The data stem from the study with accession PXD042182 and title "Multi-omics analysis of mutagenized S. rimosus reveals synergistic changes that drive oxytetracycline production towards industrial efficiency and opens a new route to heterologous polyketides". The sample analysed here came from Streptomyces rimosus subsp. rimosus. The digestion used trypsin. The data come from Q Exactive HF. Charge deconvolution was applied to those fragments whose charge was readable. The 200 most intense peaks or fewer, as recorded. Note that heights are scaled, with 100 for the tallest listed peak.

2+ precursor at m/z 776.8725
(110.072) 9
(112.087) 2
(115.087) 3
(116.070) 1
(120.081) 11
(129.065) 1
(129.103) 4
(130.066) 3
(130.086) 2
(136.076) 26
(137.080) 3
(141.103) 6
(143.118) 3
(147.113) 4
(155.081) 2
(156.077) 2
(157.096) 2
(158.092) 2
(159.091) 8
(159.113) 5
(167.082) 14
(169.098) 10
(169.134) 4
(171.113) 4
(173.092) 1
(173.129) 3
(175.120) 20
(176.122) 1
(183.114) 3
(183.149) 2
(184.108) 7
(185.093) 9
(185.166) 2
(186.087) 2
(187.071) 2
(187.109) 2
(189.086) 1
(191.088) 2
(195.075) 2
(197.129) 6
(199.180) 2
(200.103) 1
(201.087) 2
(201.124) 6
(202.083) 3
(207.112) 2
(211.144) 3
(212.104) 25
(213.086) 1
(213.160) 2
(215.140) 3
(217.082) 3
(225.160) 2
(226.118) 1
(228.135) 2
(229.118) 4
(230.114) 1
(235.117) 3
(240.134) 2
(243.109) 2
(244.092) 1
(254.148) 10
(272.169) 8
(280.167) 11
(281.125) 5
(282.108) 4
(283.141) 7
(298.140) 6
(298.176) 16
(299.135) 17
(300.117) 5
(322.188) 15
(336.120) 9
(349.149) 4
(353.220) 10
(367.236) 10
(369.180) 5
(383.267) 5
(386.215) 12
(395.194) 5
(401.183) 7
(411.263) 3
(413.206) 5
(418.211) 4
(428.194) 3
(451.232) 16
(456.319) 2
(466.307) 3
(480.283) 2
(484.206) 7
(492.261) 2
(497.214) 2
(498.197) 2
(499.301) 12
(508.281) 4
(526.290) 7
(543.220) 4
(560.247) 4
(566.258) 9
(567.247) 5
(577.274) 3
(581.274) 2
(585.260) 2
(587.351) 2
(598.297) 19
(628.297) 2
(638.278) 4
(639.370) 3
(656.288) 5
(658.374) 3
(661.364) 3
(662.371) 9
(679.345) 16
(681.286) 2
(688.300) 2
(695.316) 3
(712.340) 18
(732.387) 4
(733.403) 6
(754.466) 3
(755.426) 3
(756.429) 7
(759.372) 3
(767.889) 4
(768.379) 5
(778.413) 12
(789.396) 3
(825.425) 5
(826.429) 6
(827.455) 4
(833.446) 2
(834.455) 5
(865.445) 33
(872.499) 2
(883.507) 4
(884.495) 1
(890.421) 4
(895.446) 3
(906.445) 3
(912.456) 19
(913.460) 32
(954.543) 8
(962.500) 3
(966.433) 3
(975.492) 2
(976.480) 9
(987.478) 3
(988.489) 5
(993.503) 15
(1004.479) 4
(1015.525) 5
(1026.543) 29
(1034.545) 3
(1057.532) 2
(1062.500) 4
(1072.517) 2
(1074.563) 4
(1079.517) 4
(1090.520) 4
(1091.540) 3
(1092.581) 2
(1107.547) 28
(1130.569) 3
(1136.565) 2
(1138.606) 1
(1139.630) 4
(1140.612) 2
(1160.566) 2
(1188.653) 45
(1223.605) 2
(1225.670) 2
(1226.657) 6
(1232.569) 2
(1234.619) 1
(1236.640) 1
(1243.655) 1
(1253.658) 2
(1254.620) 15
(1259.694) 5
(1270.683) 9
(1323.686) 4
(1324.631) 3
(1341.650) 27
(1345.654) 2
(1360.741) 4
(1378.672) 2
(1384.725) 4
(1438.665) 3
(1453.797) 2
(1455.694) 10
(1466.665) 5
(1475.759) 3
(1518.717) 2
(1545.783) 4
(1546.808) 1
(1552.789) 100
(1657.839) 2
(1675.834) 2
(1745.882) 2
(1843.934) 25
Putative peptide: PNSFNQSVIDEFR
Probability: 0.99
PTMs: none | Elemental formula: C68H101N19O23 | Calculated monoisotopic mass: 1551.7318 Da | Mass error: -0.9 ppm | Explained intensity: 25% | Bond coverage: 11 of 12 | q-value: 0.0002 | From protein: Deazaflavin-dependent nitroreductase (ddn2, A0ABY3Z5S1) | Order not shown by the fragments: S7-V8
Peak identities: Imm-R-NH3 (112.087) | Imm-F (120.081) | y1-NH3 (158.092) | y1 (175.120) | y1 iso1 (176.122) | a2 (184.108) | b2-NH3 (195.075) | b2 (212.104) | b3-H2O (281.125) | b3-NH3 (282.108) | b3 (299.135) | y2 (322.188) | b4-H2O (428.194) | y3 (451.232) | b5-NH3 (543.220) | b5 (560.247) | y4 (566.258) | y5 (679.345) | y7 (865.445) | y8-H2O (975.492) | y8-NH3 (976.480) | y8 (993.503) | y9-NH3 (1090.520) | y9 (1107.547) | y10 (1254.620) | y11-NH3 (1324.631) | y11 (1341.650) | y12-NH3 (1438.665) | y12 (1455.694)